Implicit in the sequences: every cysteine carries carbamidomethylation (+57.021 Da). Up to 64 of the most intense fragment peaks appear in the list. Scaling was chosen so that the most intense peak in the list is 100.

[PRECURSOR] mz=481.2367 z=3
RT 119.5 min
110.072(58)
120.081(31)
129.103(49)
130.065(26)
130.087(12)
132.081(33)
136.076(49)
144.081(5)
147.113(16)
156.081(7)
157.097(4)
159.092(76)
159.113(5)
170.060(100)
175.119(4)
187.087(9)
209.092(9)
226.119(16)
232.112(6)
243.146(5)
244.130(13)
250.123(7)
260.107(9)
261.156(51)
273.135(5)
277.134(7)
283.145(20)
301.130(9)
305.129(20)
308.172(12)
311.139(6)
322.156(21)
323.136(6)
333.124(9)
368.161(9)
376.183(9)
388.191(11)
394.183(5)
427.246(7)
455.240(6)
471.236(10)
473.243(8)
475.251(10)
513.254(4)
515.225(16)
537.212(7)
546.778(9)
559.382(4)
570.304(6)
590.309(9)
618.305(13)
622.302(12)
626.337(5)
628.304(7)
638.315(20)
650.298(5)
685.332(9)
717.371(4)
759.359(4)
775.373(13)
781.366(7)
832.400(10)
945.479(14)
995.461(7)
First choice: WYFGLHYVDNK
Assignment confidence: 0.99
Chemical formula: C71H92N16O17; Share of listed intensity explained: 59%; Backbone bonds with an ion: 9 of 10; Species: Homo sapiens; Precursor neutral mass: 1440.688 Da
What each peak is:
110.072(58) = immonium H
120.081(31) = immonium F
129.103(49) = y1-H2O
130.065(26) = unknown
130.087(12) = y1-NH3
132.081(33) = unknown
136.076(49) = immonium Y
144.081(5) = unknown
147.113(16) = y1
156.081(7) = unknown
157.097(4) = unknown
159.092(76) = immonium W
159.113(5) = unknown
170.060(100) = unknown
175.119(4) = unknown
187.087(9) = unknown
209.092(9) = unknown
226.119(16) = unknown
232.112(6) = unknown
243.146(5) = y2-H2O
244.130(13) = y2-NH3
250.123(7) = unknown
260.107(9) = unknown
261.156(51) = y2
273.135(5) = internal HY-CO
277.134(7) = unknown
283.145(20) = internal YF-CO
301.130(9) = internal HY
305.129(20) = unknown
308.172(12) = internal GLH
311.139(6) = internal YF
322.156(21) = a2
323.136(6) = unknown
333.124(9) = unknown
368.161(9) = internal YFG
376.183(9) = y3
388.191(11) = y6²⁺
394.183(5) = unknown
427.246(7) = unknown
455.240(6) = internal FGLH
471.236(10) = internal GLHY
473.243(8) = y8²⁺
475.251(10) = y4
513.254(4) = unknown
515.225(16) = internal HYVD
537.212(7) = unknown
546.778(9) = y9²⁺
559.382(4) = unknown
570.304(6) = unknown
590.309(9) = unknown
618.305(13) = unknown
622.302(12) = unknown
626.337(5) = unknown
628.304(7) = y10²⁺
638.315(20) = y5
650.298(5) = unknown
685.332(9) = unknown
717.371(4) = unknown
759.359(4) = unknown
775.373(13) = y6
781.366(7) = unknown
832.400(10) = unknown
945.479(14) = y8
995.461(7) = unknown

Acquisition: Taxon: Homo sapiens. For these spectra the fragmentation method was HCD.